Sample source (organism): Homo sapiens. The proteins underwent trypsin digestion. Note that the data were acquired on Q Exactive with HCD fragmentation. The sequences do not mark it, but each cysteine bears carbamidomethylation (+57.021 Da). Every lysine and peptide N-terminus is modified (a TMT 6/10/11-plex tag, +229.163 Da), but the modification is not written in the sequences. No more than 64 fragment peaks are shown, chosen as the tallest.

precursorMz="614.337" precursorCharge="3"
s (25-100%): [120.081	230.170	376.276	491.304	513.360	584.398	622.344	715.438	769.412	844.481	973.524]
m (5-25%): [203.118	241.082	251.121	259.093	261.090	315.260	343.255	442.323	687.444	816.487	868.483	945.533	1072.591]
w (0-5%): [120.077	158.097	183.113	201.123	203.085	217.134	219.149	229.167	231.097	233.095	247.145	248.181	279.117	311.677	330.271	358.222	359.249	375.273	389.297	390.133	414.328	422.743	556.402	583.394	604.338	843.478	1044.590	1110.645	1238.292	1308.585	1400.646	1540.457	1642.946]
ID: LVAAMEEVFMDK - high
Mods: only the fixed ones | Molecular formula: C77[13C]8H139N15[15N]2O23S2 | Matched intensity: 95% | Bonds covered: 11 of 11 | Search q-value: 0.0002 | Measured neutral mass: 1839.989 Da
Fragment annotation:
584.40 → b4
376.28 → y1
491.30 → y2
844.48 → b6
715.44 → b5
622.34 → y3
973.52 → b7
513.36 → b3
230.17 → cleaved tag
769.41 → y4
120.08 → imm F
442.32 → b2
343.26 → b1
259.09 → int EE
251.12 → int FM-CO
261.09 → int ME
241.08 → int EE-H2O
816.49 → a6
945.53 → a7
868.48 → y5
315.26 → a1
1072.59 → b8
687.44 → a5
556.40 → a4
219.15 → int VF-CO
414.33 → a2
231.10 → int EE-CO
359.25 → y1-NH3
390.13 → int MEE
233.10 → int ME-CO
604.34 → y3-H2O
203.09 → int AM
279.12 → int FM
247.15 → int VF
311.68 → y3++